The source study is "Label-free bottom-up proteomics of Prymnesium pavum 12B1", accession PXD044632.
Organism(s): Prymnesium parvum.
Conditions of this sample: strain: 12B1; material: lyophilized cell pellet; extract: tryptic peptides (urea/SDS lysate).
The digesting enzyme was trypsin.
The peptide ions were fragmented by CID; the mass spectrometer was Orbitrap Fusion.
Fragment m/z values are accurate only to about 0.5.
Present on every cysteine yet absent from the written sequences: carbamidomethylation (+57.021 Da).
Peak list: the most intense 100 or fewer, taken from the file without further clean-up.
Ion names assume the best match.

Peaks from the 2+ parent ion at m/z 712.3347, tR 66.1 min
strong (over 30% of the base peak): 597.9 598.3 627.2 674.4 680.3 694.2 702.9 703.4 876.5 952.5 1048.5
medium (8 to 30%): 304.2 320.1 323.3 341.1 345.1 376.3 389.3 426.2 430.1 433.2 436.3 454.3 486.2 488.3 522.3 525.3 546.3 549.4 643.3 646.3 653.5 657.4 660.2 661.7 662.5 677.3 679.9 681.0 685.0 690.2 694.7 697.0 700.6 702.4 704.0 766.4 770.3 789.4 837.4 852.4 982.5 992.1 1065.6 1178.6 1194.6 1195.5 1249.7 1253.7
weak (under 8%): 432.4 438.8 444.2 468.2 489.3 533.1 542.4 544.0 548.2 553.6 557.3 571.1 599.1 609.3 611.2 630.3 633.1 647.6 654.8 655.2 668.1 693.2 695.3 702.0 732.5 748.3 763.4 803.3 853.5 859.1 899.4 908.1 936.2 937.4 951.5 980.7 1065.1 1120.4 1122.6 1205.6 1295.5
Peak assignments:
| m/z | ion |
|---|---|
| 345.1 | y3 +VAR |
| 432.4 | y4 +S |
| 546.3 | y5 +N |
| 677.3 | y6 +M |
| 837.4 | y7 +C |
| 952.5 | y8 +D |
| 1065.6 | y9 +I |
| 1253.7 | y11 +ST |
| 627.2 | y11++ |
| 1178.6 | b11 |
| 1249.7 | b12 +A |
| 341.1 | b4-H2O |
| 454.3 | b5-H2O |
| 703.4 | prec-H2O++ |
Candidate peptides:
1. GISTIDCMNSVAR, 0.99
Modified residues: only the fixed ones | Calculated monoisotopic mass: 1422.6595 Da | Intensity explained: 24% | Backbone bonds with an ion: 10 of 12 | Protein match: Vacuolar proton pump subunit B (AB1Y20_020079, A0AB34JWJ6) | Organism: Prymnesium parvum | Observed mass: 1422.655 Da | Order taken from the database: G1-I2, S3-T4